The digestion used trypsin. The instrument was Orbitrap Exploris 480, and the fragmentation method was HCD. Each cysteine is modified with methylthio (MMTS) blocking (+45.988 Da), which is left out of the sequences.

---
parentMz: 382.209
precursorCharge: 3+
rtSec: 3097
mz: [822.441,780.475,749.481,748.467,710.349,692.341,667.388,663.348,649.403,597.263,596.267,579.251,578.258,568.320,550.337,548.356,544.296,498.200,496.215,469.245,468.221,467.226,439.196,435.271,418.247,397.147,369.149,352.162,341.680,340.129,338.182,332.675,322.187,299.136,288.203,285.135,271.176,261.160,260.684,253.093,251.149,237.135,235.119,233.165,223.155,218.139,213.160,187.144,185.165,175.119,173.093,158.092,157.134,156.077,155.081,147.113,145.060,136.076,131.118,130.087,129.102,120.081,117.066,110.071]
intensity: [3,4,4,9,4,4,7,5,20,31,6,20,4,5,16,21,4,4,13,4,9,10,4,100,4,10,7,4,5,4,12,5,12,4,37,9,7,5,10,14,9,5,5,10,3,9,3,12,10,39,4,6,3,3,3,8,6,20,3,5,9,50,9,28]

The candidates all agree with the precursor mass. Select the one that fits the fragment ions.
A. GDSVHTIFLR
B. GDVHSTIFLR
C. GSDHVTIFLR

Answer: C (GSDHVTIFLR).

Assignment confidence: confident, 99%
Assignments: [(175.119, "y1"), (288.203, "y2"), (435.271, "y3"), (218.139, "y3 2+"), (548.356, "y4"), (649.403, "y5"), (748.467, "y6"), (544.296, "y9 2+"), (145.060, "b2"), (397.147, "b4"), (496.215, "b5"), (597.263, "b6"), (299.136, "b6 2+"), (710.349, "b7"), (158.092, "y1-NH3"), (271.176, "y2-NH3"), (418.247, "y3-NH3"), (579.251, "b6-H2O"), (692.341, "b7-H2O"), (117.066, "a2"), (369.149, "a4"), (468.221, "a5"), (233.165, "internal IF-CO"), (237.135, "internal HV"), (253.093, "internal DH"), (261.160, "internal IF"), (352.162, "internal DHV"), (439.196, "internal SDHV"), (110.071, "imm(H)"), (120.081, "imm(F)")]
Likely interfering peptide: ALHLLEEYR, charge 3, m/z 381.88; its peaks: b3 322.187, y2 338.182, y3 467.226, y4 596.267, y6 822.441